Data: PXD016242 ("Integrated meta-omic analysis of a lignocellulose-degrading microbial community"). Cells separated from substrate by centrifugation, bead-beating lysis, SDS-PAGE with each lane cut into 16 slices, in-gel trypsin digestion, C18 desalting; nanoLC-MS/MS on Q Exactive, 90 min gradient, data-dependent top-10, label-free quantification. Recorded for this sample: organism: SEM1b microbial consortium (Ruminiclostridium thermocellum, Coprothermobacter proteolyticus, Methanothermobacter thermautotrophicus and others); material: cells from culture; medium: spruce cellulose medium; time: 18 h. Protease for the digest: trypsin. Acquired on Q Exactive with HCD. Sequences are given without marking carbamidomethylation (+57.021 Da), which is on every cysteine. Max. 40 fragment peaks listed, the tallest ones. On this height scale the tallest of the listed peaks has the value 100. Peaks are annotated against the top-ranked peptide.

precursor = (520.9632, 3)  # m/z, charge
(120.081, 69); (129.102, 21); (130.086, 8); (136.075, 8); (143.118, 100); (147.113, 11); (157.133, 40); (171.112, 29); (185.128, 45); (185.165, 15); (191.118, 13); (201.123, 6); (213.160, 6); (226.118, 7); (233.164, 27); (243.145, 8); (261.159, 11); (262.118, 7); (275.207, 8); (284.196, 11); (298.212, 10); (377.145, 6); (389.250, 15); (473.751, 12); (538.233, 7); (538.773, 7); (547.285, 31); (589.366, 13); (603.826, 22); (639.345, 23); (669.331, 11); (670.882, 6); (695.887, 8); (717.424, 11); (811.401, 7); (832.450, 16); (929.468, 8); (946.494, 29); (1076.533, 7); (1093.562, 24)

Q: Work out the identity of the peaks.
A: imm. F at 120.081 | y_1-18 at 129.102 | y_1-17 at 130.086 | a_2 at 143.118 | y_1 at 147.113 | int IA-28 at 157.133 | b_2 at 171.112 | int IA at 185.128 | int SI at 201.123 | int LF-28 at 233.164 | int NK at 243.145 | int LF at 261.159 | int FN at 262.118 | y_2 at 275.207 | b_3 at 284.196 | int IIA at 298.212 | int FND at 377.145 | y_3 at 389.250 | y_8^2 at 473.751 | y_9-17^2 at 538.773 | y_9^2 at 547.285 | y_5 at 589.366 | y_10^2 at 603.826 | y_11^2 at 639.345 | y_12^2 at 695.887 | y_6 at 717.424 | y_7 at 832.450 | y_8-17 at 929.468 | y_8 at 946.494 | y_9-17 at 1076.533 | y_9 at 1093.562

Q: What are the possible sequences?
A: GIIALFNDQSINKK
Est. probability: 99%

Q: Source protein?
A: ATPase AAA-type core domain-containing protein (Cthe_2132, A3DHA8, Acetivibrio thermocellus), residues 335 to 348.

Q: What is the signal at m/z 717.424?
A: At m/z 717.424 the ion is y_6, which denotes the last 6 residues (QSINKK), charge 1+.

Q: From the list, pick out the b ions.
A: b2 and b3.

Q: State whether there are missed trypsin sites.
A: Missed cleavages: 1; C-terminal to K13.